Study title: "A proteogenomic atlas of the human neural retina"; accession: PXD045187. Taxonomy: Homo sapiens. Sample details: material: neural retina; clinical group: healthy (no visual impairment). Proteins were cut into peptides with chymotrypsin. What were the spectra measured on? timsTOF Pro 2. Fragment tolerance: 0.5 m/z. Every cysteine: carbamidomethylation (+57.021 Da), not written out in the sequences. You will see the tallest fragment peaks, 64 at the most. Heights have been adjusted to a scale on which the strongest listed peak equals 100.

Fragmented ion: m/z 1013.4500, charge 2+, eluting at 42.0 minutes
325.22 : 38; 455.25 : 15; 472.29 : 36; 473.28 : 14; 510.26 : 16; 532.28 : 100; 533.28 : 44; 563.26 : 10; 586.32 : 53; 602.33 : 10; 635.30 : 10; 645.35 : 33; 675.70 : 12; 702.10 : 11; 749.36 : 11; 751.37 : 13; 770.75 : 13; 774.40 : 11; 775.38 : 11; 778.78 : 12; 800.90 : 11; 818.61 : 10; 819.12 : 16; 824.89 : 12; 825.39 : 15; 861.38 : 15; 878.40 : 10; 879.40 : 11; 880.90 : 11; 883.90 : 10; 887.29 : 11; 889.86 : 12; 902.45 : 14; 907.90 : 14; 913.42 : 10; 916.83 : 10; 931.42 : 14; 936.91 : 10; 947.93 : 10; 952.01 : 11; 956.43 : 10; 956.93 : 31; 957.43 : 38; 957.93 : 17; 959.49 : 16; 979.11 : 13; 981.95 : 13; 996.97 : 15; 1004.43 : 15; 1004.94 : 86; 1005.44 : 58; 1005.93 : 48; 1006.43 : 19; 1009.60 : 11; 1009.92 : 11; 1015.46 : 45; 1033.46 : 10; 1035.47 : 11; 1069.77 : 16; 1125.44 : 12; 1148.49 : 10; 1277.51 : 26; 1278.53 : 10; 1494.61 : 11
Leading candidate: NPLFNYEDMQEITQHF
Confidence: 99%
PTMs: none
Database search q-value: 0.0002
Protein match: Protein NDRG1 (NDRG1, Q92597)
Residues: 74-89
Taxon: Homo sapiens
Stretches of unproven order: T13-F16
Peak annotations: 532.28: y4, 1004.94: precursor-H2O^2, 1005.44: precursor-NH3^2, 586.32: b5, 533.28: y4 isotope, 325.22: b3, 472.29: b4, 645.35: y5, 1277.51: y10, 455.25: b4-NH3, 861.38: b7-NH3, 473.28: b4 isotope, 907.90: y14^2, 902.45: y7, 749.36: b6, 1494.61: b12, 774.40: y6, 1278.53: y10 isotope, 1033.46: y8, 956.43: y15^2, 878.40: b7, 1148.49: y9